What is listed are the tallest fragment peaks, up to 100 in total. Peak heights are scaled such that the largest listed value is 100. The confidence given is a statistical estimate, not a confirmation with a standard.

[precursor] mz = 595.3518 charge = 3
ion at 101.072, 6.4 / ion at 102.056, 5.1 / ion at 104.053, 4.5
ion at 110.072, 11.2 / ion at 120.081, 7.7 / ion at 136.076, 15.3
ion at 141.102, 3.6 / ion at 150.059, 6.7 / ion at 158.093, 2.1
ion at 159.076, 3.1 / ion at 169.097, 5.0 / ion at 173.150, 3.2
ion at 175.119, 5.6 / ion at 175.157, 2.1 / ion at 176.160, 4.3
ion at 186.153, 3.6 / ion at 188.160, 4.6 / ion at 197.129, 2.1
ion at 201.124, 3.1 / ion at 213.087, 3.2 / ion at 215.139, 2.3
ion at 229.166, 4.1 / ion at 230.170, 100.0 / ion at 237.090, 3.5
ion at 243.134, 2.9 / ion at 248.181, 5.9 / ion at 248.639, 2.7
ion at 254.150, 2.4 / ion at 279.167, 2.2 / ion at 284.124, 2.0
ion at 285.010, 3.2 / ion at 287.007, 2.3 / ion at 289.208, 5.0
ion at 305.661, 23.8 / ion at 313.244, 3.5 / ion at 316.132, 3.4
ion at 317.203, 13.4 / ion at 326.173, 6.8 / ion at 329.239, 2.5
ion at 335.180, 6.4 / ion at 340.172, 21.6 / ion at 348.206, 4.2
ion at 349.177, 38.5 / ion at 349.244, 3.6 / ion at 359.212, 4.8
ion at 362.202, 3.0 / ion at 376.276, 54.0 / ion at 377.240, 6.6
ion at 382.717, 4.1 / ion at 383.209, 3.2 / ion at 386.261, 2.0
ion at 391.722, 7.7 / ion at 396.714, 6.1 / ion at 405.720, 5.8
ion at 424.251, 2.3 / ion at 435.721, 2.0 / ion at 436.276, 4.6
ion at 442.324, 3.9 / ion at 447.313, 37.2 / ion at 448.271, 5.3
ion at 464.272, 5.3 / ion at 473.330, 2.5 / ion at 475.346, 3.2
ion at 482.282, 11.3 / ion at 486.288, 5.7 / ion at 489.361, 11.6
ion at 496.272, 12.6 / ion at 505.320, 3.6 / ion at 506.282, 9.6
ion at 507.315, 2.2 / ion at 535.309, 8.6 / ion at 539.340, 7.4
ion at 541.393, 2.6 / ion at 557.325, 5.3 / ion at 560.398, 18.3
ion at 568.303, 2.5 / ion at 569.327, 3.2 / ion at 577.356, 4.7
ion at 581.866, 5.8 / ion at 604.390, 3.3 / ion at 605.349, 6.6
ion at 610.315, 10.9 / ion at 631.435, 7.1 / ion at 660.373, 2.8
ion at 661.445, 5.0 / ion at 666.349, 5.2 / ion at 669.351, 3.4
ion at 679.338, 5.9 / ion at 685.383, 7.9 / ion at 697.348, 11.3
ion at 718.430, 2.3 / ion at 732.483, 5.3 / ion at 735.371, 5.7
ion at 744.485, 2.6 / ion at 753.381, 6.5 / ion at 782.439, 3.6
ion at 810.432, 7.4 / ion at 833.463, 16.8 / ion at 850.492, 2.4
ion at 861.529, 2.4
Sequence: [TMT6plex]-EHNSILETALAK[TMT6plex]
Probability correct: 0.99
PTMs: a TMT 6/10/11-plex tag on the N-terminus and a TMT 6/10/11-plex tag on K12 | Theoretical neutral mass: 1783.0245 Da | Mass error: +5.1 ppm | Matched intensity: 52% | Backbone bonds with an ion: 11 of 11
Annotation:
E immonium	102.06
H immonium	110.07
whole tag	230.17
b(2)++	248.64
b(3)++	305.66
b(4)-H2O++	340.17
b(4)++	349.18
b(1)	359.21
y(1)	376.28
b(5)-H2O++	396.71
b(5)++	405.72
y(2)	447.31
b(2)	496.27
y(3)	560.40
b(8)-H2O++	568.30
b(3)	610.32
y(4)	631.44
a(4)	669.35
b(4)-H2O	679.34
b(4)	697.35
y(5)	732.48
a(5)	782.44
b(5)	810.43
y(6)	861.53

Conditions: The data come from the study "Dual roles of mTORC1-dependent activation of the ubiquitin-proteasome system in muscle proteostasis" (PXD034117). organism=Mus musculus. Conditions of this sample: material: skeletal muscle. Digestion enzyme: trypsin. Tandem mass spectra were obtained on Q Exactive HF.